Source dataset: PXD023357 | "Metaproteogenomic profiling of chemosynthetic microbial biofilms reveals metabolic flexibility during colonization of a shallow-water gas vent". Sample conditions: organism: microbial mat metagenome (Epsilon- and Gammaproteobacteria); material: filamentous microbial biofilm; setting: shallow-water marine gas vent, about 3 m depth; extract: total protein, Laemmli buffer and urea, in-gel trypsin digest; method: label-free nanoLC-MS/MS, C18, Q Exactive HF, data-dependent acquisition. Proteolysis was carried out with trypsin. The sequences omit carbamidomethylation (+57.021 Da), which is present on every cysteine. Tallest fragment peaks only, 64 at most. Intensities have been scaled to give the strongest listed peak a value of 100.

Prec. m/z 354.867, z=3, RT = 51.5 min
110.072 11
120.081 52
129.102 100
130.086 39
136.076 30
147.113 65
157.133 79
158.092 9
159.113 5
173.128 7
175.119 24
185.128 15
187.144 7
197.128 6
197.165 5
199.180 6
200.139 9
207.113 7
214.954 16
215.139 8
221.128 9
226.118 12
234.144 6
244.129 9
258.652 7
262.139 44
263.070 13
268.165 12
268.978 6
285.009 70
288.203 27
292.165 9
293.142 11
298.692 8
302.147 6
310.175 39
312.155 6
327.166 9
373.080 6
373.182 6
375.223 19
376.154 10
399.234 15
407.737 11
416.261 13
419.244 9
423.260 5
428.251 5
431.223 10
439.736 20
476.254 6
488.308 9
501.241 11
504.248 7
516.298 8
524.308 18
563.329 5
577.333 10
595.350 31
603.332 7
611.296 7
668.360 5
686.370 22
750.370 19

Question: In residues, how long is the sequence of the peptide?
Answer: Length: 9 residues.

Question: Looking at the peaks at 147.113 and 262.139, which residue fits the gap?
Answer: The gap equals 115.026 and corresponds to aspartate (D), which has a residue mass of 115.027.

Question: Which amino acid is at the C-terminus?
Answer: Lysine, i.e. K.

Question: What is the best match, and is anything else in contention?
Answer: AIKDM(ox)IIDK
Estimated confidence: confident, 99%

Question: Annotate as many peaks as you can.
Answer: 147.113: y1, 262.139: y2, 375.223: y3, 488.308: y4, 750.370: y6, 439.736: y7^2, 185.128: b2, 428.251: b4, 129.102: y1-H2O, 130.086: y1-NH3, 244.129: y2-H2O, 686.370: y6-CH4SO, 407.737: y7-CH4SO^2, 431.223: y7-NH3^2, 157.133: a2, 376.154: internal DM(ox)I, 504.248: internal IKDM(ox)

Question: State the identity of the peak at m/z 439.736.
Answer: m/z 439.736 is y7^2: the last 7 residues (KDMIIDK), charge 2+.

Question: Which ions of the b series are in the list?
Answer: b2 and b4.